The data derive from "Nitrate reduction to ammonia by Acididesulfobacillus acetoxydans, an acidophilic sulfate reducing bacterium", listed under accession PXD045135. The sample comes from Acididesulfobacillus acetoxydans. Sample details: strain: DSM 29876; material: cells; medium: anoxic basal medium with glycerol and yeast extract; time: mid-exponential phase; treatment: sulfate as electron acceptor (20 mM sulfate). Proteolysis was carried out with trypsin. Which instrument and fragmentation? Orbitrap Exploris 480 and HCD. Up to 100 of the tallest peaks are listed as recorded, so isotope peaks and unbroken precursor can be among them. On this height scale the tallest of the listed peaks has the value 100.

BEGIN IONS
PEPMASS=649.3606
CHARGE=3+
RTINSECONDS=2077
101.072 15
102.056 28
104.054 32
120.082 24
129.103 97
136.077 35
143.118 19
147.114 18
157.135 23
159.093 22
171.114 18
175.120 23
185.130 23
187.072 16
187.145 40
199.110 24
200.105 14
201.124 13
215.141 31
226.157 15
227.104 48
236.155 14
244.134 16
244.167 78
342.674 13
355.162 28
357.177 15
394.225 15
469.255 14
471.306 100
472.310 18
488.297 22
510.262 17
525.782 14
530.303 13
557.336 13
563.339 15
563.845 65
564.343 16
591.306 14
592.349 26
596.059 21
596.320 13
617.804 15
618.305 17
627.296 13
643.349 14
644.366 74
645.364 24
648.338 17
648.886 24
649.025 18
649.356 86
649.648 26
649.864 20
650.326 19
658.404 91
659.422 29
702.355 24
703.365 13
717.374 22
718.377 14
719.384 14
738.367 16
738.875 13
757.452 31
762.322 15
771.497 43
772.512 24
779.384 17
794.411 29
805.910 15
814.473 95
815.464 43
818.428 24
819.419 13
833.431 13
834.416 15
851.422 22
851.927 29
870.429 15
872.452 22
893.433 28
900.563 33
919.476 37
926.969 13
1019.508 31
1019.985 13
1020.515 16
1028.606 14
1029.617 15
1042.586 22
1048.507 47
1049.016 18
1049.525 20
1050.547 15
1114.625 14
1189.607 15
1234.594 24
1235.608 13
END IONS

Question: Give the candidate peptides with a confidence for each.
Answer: ELKTM(+15.99)TLADLGLSALEPK (confident)

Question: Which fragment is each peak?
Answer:
| m/z | ion |
|---|---|
| 102.056 | a1 |
| 104.054 | imm(M) |
| 129.103 | y1-18 |
| 147.114 | y1 |
| 215.141 | a2 |
| 226.157 | y2-18 |
| 244.167 | y2 |
| 357.177 | int. ADLG |
| 510.262 | b9^2 |
| 557.336 | y5 |
| 644.366 | y6 |
| 645.364 | y6 isotope |
| 649.356 | prec^3 |
| 702.355 | b6-18 |
| 757.452 | y7 |
| 814.473 | y8 |
| 1019.508 | b9 |
| 1020.515 | b9 isotope |
| 1042.586 | y10 |
Likely also present: YKGLGEMNPEQLWETTMDPAKR (4+, m/z 649.32): y1 175.120, y4 471.306, b6 648.338, y6 717.374, b7 779.384, y7 818.428, y8 919.476, y10 1234.594